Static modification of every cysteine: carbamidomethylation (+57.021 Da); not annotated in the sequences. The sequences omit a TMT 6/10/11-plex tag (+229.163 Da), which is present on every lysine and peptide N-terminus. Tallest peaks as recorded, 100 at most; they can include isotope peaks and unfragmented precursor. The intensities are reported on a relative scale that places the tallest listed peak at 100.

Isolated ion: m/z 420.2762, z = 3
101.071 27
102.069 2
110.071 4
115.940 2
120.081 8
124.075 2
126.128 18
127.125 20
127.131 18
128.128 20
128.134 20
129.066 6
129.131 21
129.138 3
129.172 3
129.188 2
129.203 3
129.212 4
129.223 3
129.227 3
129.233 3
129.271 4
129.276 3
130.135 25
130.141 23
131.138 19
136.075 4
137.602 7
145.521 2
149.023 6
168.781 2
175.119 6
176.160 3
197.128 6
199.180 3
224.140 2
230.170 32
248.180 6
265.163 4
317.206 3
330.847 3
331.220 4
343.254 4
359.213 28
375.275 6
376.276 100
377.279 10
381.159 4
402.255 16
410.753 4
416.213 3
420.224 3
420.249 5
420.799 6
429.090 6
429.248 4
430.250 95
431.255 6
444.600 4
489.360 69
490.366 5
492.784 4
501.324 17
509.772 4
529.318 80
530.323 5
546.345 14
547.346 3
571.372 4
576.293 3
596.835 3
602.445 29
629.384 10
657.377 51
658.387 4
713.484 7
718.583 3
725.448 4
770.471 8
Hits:
1. EAVQLLK, probability 99%
Explained intensity: 78% | Neutral mass: 1257.807 Da | Stretches of unproven order: none
Peak labels: immonium Q = 101.071; reporter ion = 126.128; reporter ion = 127.125; reporter ion = 127.131; reporter ion = 128.128; reporter ion = 128.134; reporter ion = 129.131; reporter ion = 129.138; reporter ion = 130.135; reporter ion = 130.141; reporter ion = 131.138; cleaved tag = 230.170; a1 = 331.220; b1 = 359.213; y1 = 376.276; y1 iso1 = 377.279; a2 = 402.255; b2 = 430.250; b2 iso1 = 431.255; y2 = 489.360; y2 iso1 = 490.366; a3 = 501.324; b3 = 529.318; b3 iso1 = 530.323; y3 = 602.445; a4 = 629.384; b4 = 657.377

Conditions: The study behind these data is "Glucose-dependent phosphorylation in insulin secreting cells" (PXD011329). Taxon: Rattus norvegicus. Conditions of this sample: strain: INS-1E; material: cell lysate; medium: Krebs-Ringer bicarbonate HEPES buffer; multiplexed conditions: high glucose 16.7 mM and low glucose 2.5 mM at 5, 30 and 60 min. Proteolytic enzyme: trypsin. The instrument was LTQ Orbitrap Elite.